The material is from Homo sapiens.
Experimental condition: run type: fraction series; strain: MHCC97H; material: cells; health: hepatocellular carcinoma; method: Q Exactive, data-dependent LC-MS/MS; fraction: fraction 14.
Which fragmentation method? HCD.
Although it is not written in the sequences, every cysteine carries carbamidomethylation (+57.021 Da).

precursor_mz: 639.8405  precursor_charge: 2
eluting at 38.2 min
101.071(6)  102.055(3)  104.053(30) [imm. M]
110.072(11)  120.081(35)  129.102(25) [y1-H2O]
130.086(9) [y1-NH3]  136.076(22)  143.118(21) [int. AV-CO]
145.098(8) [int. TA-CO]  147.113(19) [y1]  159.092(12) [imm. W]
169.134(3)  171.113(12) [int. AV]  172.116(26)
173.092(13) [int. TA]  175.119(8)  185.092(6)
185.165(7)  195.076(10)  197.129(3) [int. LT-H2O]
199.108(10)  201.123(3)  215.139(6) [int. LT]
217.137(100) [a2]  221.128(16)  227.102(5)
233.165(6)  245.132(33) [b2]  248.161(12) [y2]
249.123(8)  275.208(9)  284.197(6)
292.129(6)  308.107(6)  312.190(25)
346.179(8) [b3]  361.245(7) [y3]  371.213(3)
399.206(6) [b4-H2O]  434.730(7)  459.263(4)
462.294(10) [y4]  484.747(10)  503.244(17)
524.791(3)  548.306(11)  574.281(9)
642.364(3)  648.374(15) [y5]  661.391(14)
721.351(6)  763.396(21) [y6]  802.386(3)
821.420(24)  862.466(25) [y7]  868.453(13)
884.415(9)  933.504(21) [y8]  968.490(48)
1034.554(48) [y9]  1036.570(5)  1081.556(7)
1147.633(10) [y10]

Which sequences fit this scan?
MLTAVDWTLTK - confident

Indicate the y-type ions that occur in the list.
y1, y2, y3, y4, y5, y6, y7, y8, y9 and y10.